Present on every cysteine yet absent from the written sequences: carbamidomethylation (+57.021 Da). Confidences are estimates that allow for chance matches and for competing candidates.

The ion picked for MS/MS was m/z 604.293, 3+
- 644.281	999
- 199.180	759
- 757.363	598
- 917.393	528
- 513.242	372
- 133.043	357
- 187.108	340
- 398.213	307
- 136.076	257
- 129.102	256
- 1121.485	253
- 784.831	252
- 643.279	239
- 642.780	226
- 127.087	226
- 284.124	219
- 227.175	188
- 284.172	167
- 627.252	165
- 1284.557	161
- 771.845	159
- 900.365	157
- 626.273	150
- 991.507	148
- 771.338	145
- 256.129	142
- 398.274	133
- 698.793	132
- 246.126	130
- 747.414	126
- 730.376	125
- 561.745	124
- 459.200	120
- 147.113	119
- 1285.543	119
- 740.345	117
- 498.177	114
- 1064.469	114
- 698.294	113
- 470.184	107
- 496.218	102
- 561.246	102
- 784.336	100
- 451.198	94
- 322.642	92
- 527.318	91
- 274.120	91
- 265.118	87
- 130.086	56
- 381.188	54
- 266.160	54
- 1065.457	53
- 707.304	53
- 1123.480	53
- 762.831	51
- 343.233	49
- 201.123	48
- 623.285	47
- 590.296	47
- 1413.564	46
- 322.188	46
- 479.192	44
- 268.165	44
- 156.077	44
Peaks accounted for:
m/z 129.10: a1
m/z 130.09: y1-NH3
m/z 133.04: imm. C(cam)
m/z 136.08: imm. Y
m/z 147.11: y1
m/z 246.13: internal CI-CO
m/z 266.16: y2-H2O
m/z 274.12: internal CI
m/z 284.17: y2
m/z 322.64: y5²⁺
m/z 381.19: y3-NH3
m/z 398.21: y3
m/z 398.27: b3
m/z 459.20: y7²⁺
m/z 496.22: y4-NH3
m/z 498.18: internal MDNH
m/z 513.24: y4
m/z 527.32: b4
m/z 561.25: y9²⁺
m/z 561.75: y9²⁺ M+1
m/z 626.27: y5-H2O
m/z 627.25: y5-NH3
m/z 642.78: y10²⁺
m/z 643.28: y10²⁺ M+1
m/z 644.28: y5
m/z 698.29: y11-H2O²⁺
m/z 698.79: y11-NH3²⁺
m/z 707.30: y11²⁺
m/z 730.38: b6-NH3
m/z 740.35: y6-NH3
m/z 747.41: b6
m/z 757.36: y6
m/z 762.83: y12-NH3²⁺
m/z 771.34: y12²⁺
m/z 771.85: y12²⁺ M+1
m/z 900.37: y7-NH3
m/z 917.39: y7
m/z 1064.47: y8
m/z 1121.49: y9
m/z 1284.56: y10
Rank 1: [Carbamyl]-LLKEYGFCIMDNHK (almost certain)
Share of listed intensity explained: 70%; Cleavages seen: 12 of 13; Taxon: Homo sapiens; Precursor neutral mass: 1809.857 Da; Order not fixed by the main ion series: L1-L2

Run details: Source organism: Homo sapiens. Conditions of this sample: strain: LoVo. Cleaved with trypsin. Frag. method: HCD.